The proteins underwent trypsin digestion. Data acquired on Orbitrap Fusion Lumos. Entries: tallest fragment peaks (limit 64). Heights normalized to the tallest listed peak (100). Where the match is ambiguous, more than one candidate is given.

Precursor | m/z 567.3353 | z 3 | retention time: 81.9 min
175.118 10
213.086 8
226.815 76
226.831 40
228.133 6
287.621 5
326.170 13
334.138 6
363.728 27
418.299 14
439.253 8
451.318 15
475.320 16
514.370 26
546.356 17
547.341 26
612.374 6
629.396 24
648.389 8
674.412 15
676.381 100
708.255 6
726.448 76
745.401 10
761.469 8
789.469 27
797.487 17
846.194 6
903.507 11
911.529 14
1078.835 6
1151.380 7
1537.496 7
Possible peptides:
* [+304.2071]-LQ[+0.9840]ELNAPDIIIR (almost certain)
Modifications: a TMTpro tag on the N-terminus and deamidation on Q2
Molecular formula: C70[13C]7H131N17[15N]2O23
Precursor mass error: -0.0 ppm
Protein match: DNA-directed RNA polymerase subunit beta' (rpoC, Q6MJ10)
Location: 282-293
Precursor neutral mass: 1698.984 Da
Order taken from the database: none
Identified fragments:
ion	m/z
y1	175.118
y4	514.370
y5	629.396
y6	726.448
y6++	363.728
y7	797.487
y8	911.529
b1	418.299
b2	547.341
b3	676.381
b4	789.469
b5	903.507
y5-NH3	612.374
a3	648.389
a4	761.469
PD internal	213.086
LN internal	228.133
PDI internal	326.170
PDII internal	439.253